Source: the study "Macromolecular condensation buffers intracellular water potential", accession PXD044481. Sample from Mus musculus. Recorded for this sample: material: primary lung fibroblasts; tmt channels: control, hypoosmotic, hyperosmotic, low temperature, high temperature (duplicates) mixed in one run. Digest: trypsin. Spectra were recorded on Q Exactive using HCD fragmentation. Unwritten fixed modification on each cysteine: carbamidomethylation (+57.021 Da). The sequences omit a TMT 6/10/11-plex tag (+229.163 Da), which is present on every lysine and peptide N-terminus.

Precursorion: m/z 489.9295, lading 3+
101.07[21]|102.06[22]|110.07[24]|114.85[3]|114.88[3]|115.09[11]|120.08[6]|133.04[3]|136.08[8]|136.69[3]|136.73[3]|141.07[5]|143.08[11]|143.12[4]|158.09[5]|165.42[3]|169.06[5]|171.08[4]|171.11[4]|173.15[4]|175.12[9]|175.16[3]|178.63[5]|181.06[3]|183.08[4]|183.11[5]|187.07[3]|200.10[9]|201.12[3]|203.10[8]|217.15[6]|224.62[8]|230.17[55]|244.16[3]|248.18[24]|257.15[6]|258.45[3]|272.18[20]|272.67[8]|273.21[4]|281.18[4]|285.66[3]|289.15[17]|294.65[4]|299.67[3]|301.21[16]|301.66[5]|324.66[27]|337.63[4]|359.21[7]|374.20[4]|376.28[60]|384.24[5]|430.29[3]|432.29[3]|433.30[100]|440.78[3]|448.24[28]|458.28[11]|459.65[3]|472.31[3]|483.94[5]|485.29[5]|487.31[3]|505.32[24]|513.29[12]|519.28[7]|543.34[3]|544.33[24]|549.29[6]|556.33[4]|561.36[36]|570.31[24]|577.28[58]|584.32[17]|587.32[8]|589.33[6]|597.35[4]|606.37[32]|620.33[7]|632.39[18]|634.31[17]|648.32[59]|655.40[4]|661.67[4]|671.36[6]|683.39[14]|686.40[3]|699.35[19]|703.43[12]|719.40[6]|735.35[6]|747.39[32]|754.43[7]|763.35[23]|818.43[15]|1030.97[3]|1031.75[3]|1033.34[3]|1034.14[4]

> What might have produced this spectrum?
AM[+15.9949]ADEVTEK
Chance of being right: 0.99

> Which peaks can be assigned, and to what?
imm E (102.06), tag ion (230.17), y2-H2O^2+ (244.16), a1 (273.21), b1 (301.21), y1 (376.28), b2-CH4SO (384.24), b2 (448.24), y2-H2O (487.31), y2 (505.32), b3 (519.28), b4-CH4SO (570.31), y3 (606.37), b4 (634.31), b5-CH4SO (699.35), a5 (735.35), b5 (763.35)

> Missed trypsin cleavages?
Count: 0.